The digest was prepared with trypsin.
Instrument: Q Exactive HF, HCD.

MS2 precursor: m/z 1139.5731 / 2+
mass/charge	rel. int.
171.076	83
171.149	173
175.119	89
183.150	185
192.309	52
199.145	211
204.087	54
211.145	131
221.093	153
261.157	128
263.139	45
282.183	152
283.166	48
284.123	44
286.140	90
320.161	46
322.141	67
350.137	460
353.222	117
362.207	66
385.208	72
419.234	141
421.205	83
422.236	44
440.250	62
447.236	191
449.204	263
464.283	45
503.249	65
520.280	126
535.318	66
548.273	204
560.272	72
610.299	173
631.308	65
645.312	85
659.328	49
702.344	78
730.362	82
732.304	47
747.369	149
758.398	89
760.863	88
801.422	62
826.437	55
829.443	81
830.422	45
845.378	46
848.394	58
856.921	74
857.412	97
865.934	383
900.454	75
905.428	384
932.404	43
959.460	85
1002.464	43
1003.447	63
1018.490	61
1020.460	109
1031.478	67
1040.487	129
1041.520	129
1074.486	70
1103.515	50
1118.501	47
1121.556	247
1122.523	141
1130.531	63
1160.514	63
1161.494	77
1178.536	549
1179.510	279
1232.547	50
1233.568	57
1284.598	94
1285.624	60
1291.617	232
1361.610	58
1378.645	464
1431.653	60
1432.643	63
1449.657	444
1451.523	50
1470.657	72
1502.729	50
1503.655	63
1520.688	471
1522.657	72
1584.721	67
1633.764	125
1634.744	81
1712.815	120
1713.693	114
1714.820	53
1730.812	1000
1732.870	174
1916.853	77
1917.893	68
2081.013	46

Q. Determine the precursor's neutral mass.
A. 2277.132 Da, obtained as 2 × (m/z − 1.00728).

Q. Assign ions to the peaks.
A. {"y(10)": 1178.536, "y(14)": 1520.688, "y(12)": 1378.645, "internal-YGE": 350.137, "y(13)": 1449.657, "y(7)": 905.428, "y(16)(2+)": 865.934, "internal-VYGE": 449.204, "y(11)": 1291.617, "b(2)": 199.145, "b(5)": 548.273, "y(3)": 447.236, "internal-PI-28": 183.150, "a(2)": 171.149, "y(4)": 610.299, "internal-YG": 221.093, "internal-PIA": 282.183, "y(5)": 747.369, "b(4)": 419.234, "internal-PI": 211.145, "y(19)(2+)": 1040.487, "y(2)": 261.157, "a(5)": 520.280, "y(16)-18": 1712.815, "internal-PIAA": 353.222, "y(8)": 1020.460, "y(16)-17(2+)": 857.412, "b(7)": 758.398, "y(14)(2+)": 760.863, "b(6)": 645.312, "b(8)": 829.443, "y(10)-17": 1161.494, "y(16)-18(2+)": 856.921, "y(19)-18(2+)": 1031.478, "b(3)": 362.207, "y(10)-18": 1160.514, "y(13)-17": 1432.643, "internal-PIAAS": 440.250, "y(13)-18": 1431.653, "y(12)-17": 1361.610, "y(6)": 848.394, "y(14)-18": 1502.729, "internal-VYG": 320.161, "internal-VY": 263.139, "internal-GEP": 284.123}

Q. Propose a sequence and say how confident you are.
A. VVYGEPIAASLGTDGTHYWNK
Confidence: 99%

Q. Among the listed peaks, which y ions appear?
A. y2, y3, y4, y5, y6, y7, y8, y10, y11, y12, y13, y14, y16 and y19.

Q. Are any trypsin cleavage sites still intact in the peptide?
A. None were missed.

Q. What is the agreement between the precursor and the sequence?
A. The error is +11.0 ppm, given a calculated m/z of 1139.5606.

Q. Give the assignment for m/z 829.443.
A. m/z 829.443 is identified as b(8), representing the first 8 residues (VVYGEPIA), charge 1+.